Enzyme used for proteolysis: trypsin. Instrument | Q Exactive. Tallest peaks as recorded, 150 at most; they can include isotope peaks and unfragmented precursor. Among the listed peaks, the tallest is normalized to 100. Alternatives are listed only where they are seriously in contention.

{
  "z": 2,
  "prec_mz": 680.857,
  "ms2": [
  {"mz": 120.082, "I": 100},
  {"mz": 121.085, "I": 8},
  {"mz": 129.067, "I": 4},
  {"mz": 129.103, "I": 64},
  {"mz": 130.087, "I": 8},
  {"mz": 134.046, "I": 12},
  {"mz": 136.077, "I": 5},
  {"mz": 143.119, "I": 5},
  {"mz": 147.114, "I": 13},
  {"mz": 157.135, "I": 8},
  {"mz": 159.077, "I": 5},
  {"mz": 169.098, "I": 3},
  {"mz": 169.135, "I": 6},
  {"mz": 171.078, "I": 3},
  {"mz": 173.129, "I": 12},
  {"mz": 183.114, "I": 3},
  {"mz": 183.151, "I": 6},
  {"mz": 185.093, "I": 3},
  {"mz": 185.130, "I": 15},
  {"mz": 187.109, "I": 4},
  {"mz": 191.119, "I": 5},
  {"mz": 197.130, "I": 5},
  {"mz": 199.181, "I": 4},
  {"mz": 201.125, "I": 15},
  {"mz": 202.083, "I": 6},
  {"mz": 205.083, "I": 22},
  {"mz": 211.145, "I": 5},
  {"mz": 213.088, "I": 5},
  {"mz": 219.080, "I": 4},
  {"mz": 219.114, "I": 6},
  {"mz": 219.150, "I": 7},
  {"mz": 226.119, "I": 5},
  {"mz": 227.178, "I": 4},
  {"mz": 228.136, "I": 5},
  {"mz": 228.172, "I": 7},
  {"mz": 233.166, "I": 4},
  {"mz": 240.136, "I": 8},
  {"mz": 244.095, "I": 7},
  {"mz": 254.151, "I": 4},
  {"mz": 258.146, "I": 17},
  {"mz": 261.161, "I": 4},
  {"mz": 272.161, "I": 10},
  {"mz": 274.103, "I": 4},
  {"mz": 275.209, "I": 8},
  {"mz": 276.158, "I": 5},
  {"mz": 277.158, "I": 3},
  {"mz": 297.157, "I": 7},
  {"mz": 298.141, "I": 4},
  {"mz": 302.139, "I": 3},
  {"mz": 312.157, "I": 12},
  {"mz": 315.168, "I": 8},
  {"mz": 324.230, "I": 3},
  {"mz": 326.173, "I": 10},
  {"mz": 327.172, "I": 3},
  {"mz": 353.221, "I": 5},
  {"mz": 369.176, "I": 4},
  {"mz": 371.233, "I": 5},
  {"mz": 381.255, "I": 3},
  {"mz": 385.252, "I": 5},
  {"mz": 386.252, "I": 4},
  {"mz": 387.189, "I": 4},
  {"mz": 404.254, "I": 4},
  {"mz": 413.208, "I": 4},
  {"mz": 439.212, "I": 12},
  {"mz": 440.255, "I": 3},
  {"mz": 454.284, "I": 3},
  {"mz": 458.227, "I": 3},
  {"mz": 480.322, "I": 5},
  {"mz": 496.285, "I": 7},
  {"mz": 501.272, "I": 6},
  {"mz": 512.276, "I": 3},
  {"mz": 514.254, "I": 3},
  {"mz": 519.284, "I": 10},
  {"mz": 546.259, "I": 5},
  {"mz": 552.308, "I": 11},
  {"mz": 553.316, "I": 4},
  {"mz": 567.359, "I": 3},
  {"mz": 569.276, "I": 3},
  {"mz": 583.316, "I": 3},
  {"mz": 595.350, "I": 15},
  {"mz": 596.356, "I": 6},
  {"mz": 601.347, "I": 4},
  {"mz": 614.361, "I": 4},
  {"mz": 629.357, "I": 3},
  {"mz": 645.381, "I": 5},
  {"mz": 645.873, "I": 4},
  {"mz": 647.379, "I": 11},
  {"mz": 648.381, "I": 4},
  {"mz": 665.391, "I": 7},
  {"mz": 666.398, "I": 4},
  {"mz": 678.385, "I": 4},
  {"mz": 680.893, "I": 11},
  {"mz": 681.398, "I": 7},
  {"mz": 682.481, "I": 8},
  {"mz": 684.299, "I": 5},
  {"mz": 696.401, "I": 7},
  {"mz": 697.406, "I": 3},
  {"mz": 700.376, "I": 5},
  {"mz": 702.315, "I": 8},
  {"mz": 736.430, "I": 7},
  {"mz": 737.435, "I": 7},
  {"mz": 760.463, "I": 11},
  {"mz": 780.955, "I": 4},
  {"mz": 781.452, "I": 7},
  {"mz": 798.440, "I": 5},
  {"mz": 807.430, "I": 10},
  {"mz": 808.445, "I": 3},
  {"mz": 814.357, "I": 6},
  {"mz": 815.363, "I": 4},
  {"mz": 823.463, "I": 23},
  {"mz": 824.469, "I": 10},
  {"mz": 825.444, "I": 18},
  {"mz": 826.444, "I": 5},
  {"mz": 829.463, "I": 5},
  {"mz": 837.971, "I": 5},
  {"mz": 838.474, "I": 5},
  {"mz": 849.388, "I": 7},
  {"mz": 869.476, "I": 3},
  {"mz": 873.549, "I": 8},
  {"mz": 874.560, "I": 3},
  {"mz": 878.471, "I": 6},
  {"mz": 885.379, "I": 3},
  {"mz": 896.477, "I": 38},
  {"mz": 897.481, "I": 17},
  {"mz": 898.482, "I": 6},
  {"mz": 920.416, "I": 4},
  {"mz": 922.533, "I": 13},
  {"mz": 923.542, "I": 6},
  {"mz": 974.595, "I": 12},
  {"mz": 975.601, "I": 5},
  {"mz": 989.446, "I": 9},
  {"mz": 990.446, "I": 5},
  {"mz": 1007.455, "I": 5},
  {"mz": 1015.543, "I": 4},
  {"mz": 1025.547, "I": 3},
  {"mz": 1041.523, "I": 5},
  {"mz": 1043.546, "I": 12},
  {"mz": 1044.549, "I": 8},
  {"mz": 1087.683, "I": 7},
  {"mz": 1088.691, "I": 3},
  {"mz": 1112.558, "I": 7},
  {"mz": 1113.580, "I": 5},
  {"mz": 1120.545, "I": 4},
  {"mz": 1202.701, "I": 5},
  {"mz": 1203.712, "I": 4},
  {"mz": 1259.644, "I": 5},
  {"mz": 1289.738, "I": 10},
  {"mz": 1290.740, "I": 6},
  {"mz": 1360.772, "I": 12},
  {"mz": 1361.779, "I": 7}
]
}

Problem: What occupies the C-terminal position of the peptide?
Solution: D, aspartate.

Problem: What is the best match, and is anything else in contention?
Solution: DPILGVTEAFLAD
Probability correct: 0.99

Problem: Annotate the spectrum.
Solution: [(120.082, "immonium F"), (121.085, "immonium F isotope"), (134.046, "y1"), (185.093, "a2"), (205.083, "y2"), (213.088, "b2"), (240.136, "int(GVT-H2O)"), (258.146, "int(GVT)"), (302.139, "int(TEA)"), (324.230, "int(PIL)"), (326.173, "b3"), (371.233, "int(LGVT)"), (381.255, "int(PILG)"), (387.189, "int(GVTE)"), (480.322, "int(PILGV)"), (496.285, "b5"), (595.350, "b6"), (596.356, "b6 isotope"), (678.385, "b7-H2O"), (696.401, "b7"), (697.406, "b7 isotope"), (807.430, "b8-H2O"), (825.444, "b8"), (826.444, "b8 isotope"), (878.471, "b9-H2O"), (896.477, "b9"), (897.481, "b9 isotope"), (898.482, "b9 2nd isotope"), (1025.547, "b10-H2O"), (1043.546, "b10"), (1044.549, "b10 isotope")]

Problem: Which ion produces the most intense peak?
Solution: m/z 120.082 corresponds to immonium F, i.e. the immonium ion of phenylalanine.

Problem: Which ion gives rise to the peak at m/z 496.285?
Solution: The ion b5 gives the peak at m/z 496.285; it corresponds to the first 5 residues (DPILG), charge 1+.

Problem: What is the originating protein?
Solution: Aspartate aminotransferase, mitochondrial (ASP1, P46643), residues 42 to 54 (shared; other genes: 2).

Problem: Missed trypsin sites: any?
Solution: No missed cleavages.